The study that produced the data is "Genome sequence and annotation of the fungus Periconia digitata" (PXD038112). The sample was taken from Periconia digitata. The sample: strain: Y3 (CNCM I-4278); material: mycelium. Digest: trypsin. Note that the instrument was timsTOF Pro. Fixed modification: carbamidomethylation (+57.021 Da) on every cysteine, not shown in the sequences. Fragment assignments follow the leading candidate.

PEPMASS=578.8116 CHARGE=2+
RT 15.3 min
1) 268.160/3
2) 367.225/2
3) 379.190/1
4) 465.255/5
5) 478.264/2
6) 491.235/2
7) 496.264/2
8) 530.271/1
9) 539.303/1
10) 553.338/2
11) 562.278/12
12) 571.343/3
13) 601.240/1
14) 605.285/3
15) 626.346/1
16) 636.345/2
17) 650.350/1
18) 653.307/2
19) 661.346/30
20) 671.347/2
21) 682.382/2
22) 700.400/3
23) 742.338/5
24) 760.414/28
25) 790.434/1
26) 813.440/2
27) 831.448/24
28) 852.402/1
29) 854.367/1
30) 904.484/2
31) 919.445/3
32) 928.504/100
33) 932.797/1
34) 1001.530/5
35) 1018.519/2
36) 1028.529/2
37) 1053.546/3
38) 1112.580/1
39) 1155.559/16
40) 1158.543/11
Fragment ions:
562.278	y5
661.346	y6 +V
760.414	y7 +V
831.448	y8 +A
928.504	y9 +P
813.440	y8-H2O
379.190	b4-H2O
478.264	b5-H2O
Matches: {"EVPAVVAESQK": 0.99}
Modified residues: none
Calculated mass: 1155.6136 Da
Mass error: -4.2 ppm
Explained intensity: 69%
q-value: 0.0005
Protein match: AMP-activated protein kinase glycogen-binding domain-containing protein (PDIGIT_LOCUS15635, A0A9W4USU9)
Measured neutral mass: 1155.609 Da
Residues the ladder does not order: E1-V2, A7-K11